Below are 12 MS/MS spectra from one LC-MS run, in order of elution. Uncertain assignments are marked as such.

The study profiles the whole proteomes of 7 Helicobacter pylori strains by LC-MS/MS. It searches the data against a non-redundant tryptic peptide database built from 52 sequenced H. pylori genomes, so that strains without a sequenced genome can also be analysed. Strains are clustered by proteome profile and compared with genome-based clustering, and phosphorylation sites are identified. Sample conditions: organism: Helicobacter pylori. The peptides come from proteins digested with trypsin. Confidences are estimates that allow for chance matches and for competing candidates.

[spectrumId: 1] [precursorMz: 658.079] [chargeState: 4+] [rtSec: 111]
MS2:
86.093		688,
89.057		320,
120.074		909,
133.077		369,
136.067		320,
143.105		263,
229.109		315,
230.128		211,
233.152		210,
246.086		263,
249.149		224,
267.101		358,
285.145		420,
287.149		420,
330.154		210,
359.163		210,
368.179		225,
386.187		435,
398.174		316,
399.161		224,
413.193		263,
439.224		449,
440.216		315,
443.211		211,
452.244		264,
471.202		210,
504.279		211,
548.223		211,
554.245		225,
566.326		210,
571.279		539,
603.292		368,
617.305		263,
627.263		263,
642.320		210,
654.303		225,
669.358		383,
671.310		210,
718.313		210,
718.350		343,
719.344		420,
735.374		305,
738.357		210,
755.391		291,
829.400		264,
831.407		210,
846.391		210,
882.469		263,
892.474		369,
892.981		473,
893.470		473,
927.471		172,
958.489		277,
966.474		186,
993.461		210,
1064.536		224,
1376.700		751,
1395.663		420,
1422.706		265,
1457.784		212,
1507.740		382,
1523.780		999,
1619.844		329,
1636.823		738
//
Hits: no peptide assigned
Observed mass: 2628.287 Da

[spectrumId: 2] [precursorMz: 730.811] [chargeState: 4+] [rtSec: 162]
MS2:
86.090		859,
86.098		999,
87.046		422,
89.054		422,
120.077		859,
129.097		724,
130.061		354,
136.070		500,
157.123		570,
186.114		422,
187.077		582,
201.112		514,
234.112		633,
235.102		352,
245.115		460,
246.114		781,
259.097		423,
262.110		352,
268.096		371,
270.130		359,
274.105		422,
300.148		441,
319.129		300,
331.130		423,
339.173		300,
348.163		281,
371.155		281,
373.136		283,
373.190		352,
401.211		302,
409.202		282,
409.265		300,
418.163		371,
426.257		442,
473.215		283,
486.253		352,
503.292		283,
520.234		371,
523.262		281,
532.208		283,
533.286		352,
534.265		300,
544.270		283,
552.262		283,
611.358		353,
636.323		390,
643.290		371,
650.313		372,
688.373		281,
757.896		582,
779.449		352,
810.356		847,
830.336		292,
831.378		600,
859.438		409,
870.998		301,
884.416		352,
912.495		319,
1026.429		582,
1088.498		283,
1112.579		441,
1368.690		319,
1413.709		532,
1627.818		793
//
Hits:
1) SWEEAVLNAPFQFSNSSSEC(cam)GSDFPK, weak, 60%
2) anything else, weak, 40%
Observed mass: 2919.215 Da
Assignments: immonium L/I at 86.10, b4 at 532.21, y6 at 650.31, y7 at 810.36, y15-17^2 at 830.34, y9 at 1026.43

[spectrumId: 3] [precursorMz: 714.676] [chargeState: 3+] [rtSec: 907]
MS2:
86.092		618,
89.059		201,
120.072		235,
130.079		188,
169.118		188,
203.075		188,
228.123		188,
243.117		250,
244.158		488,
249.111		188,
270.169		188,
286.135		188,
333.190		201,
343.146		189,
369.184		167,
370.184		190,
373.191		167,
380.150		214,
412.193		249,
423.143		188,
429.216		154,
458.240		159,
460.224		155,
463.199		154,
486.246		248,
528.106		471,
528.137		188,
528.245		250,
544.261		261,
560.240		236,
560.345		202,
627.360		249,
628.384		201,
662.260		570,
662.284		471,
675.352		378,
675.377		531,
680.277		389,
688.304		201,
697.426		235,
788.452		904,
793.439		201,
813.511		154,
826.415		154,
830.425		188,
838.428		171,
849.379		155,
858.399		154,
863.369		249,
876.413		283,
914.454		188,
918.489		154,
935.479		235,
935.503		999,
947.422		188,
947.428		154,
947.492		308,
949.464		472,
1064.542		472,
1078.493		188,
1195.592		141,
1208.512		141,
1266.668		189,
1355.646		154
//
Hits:
1) TM(ox)SSGVTPVAMEFLDNLSVK, strong, 90%
Observed mass: 2141.006 Da; Residues the ladder does not order: T1-M2, S3-V9, N16-K20
Assignments: y5 at 560.35, b7-18 at 662.28, y6 at 675.38, y7 at 788.45, b9-18 at 858.40, b9 at 876.41, y8-17 at 918.49, y8 at 935.50, y18^2 at 947.49, y9 at 1064.54, b11 at 1078.49, y10 at 1195.59

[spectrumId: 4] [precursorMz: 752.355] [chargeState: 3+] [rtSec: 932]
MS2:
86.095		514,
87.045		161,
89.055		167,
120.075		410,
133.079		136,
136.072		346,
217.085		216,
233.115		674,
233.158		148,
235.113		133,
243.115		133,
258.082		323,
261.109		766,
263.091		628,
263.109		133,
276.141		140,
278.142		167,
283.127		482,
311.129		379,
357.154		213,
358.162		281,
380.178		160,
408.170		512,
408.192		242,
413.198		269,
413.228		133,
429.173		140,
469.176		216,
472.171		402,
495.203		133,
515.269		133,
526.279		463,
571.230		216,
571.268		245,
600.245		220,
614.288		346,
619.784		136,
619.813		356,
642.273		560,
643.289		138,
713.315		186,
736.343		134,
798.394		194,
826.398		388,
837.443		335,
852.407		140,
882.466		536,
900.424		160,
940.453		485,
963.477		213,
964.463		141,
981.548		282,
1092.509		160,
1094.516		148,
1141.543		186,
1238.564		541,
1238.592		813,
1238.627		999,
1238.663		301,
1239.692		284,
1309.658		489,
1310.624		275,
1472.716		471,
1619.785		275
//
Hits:
1) FDIPYFYAPC(cam)VDQILHEK, strong, 90%
Observed mass: 2254.043 Da; Residues the ladder does not order: F1-I3, P4-Y5, P9-V11, D12-K18
Assignments: immonium L/I at 86.10, int PYF at 408.19, int PC(cam)VDQ at 600.25, y10^2 at 619.81, y7 at 882.47, y15^2 at 940.45, y10 at 1238.63, y11 at 1309.66, y12 at 1472.72, y13 at 1619.79

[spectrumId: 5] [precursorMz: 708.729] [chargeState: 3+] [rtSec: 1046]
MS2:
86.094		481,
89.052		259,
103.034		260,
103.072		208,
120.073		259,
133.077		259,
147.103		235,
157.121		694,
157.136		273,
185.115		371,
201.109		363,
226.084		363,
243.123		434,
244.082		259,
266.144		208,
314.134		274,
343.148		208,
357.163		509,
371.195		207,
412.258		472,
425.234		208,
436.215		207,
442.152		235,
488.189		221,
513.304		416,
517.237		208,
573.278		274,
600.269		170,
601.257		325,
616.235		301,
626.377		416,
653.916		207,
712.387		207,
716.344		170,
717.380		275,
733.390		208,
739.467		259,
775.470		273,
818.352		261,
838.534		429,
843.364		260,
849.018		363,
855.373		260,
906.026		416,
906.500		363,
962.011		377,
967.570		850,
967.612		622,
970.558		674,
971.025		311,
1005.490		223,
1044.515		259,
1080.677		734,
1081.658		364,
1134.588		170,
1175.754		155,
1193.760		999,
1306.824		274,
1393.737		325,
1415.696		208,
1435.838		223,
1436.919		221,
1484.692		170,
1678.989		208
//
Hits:
1) ALENFNELLIEVILTHKK, strong, 90%
Observed mass: 2123.165 Da; Residues the ladder does not order: A1-L2, N6-E7, E11-K18
Assignments: immonium L/I at 86.09, a2 at 157.14, y11^2 at 653.92, y13^2 at 775.47, b7 at 818.35, y14^2 at 849.02, y15^2 at 906.03, y8 at 967.61, y16^2 at 970.56, b9 at 1044.52, y9 at 1080.68, y10-18 at 1175.75, y10 at 1193.76, y11 at 1306.82, y14-18 at 1678.99

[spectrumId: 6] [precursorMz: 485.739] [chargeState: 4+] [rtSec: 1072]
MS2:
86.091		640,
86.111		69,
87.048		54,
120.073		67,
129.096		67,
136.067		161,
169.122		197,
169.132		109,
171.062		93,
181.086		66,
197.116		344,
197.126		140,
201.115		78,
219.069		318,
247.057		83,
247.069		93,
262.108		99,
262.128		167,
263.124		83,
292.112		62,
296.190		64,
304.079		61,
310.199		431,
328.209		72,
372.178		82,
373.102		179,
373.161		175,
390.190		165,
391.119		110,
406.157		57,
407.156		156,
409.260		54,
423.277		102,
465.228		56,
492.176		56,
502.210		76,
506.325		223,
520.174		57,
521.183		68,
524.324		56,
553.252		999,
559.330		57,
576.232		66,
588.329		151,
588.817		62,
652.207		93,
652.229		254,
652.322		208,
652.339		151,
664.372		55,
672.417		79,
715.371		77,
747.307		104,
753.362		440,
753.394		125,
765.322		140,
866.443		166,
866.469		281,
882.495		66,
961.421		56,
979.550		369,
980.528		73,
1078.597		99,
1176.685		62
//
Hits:
1) DMGSFNIPVIITVYQDK, strong, 90%
Observed mass: 1938.927 Da; Residues the ladder does not order: D1-M2, G3-S4, F5-N6, Q15-K17
Assignments: b2 at 247.07, y3-18 at 372.18, y3-17 at 373.16, y3 at 390.19, b4 at 391.12, b5-18 at 520.17, y4 at 553.25, y10^2 at 588.33, b6 at 652.23, y5 at 652.32, b7-18 at 747.31, y6 at 753.36, b7 at 765.32, y7 at 866.47, b9 at 961.42, y8 at 979.55, y9 at 1078.60

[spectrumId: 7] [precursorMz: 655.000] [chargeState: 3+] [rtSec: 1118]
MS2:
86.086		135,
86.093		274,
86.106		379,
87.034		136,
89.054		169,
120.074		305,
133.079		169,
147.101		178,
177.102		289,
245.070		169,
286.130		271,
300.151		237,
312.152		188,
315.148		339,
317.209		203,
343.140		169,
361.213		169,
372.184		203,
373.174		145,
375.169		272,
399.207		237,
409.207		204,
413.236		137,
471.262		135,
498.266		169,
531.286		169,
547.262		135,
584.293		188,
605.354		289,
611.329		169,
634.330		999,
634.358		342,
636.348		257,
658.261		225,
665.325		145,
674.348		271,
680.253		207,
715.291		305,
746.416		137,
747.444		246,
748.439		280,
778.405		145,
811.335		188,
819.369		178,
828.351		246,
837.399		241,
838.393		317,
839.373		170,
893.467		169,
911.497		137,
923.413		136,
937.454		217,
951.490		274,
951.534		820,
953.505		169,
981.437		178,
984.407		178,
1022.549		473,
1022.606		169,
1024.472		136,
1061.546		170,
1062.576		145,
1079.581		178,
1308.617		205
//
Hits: unassigned
Observed mass: 1961.978 Da

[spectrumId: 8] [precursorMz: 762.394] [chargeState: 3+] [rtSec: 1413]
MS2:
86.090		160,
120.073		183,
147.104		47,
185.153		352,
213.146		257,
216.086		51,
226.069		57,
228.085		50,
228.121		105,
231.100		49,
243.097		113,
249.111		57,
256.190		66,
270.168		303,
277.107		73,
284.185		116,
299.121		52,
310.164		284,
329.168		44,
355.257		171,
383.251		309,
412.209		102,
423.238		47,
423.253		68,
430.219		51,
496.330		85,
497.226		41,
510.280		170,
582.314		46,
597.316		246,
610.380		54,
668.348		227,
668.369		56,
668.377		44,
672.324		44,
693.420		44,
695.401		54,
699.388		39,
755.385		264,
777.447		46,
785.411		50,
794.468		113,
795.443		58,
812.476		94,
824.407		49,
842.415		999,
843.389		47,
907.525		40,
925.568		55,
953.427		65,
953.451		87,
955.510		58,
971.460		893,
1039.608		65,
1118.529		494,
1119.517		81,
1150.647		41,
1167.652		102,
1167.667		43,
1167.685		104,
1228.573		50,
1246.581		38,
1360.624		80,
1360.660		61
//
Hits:
1) TINIINTVLGQFESSASSLYK, strong, 90%
Observed mass: 2284.160 Da; Residues the ladder does not order: T1-G10, L19-K21
Assignments: y3 at 423.25, y4 at 510.28, y5 at 597.32, y6 at 668.35, y7 at 755.39, y8-18 at 824.41, y8 at 842.42, y9-18 at 953.45, y9 at 971.46, b10 at 1039.61, y10 at 1118.53, b11-17 at 1150.65, b11 at 1167.67, y11-18 at 1228.57, y11 at 1246.58

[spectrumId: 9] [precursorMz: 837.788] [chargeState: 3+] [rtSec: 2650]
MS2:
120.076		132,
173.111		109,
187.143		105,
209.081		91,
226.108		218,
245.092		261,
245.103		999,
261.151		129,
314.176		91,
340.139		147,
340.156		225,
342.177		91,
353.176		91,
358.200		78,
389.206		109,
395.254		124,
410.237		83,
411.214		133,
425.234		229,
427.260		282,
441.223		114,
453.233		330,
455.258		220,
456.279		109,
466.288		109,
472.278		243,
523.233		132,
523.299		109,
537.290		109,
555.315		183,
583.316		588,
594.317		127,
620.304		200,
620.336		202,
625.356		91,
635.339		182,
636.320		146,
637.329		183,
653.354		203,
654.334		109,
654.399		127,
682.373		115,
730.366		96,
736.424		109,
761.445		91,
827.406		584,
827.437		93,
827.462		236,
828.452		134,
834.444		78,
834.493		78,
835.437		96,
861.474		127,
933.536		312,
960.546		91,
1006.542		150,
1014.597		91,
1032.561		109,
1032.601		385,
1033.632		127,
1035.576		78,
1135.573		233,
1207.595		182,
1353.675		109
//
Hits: no reliable match
Observed mass: 2510.342 Da

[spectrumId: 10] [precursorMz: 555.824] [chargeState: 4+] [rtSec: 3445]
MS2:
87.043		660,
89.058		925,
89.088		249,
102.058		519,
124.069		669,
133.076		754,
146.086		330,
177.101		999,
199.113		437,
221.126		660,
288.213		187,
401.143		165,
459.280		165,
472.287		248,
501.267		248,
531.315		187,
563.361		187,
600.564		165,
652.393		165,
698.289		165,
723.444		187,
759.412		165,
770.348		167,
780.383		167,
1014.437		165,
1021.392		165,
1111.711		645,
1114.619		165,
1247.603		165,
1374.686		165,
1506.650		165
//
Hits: no peptide assigned
Observed mass: 2219.267 Da

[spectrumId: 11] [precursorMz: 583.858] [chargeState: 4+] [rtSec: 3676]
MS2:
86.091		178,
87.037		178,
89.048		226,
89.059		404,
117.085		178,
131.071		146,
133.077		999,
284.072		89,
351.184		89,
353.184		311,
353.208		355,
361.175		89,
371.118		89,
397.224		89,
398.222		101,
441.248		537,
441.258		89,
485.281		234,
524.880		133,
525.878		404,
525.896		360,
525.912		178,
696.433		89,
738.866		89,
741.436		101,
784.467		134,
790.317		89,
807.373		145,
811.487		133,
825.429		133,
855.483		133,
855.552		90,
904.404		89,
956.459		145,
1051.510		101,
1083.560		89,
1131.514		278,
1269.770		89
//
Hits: no confident match
Observed mass: 2331.403 Da

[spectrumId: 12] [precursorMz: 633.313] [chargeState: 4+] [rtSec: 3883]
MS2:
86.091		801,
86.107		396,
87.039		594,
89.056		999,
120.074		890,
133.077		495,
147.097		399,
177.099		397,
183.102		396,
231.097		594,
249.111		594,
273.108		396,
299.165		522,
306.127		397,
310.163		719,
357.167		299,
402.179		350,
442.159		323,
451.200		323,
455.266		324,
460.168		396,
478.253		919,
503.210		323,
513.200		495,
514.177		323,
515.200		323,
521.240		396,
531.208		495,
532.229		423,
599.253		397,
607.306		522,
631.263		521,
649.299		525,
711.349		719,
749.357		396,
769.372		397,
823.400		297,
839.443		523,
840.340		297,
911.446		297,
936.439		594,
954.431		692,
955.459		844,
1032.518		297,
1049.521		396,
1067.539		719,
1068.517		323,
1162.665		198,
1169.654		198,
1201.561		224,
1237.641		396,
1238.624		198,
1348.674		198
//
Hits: no confident match
Observed mass: 2529.223 Da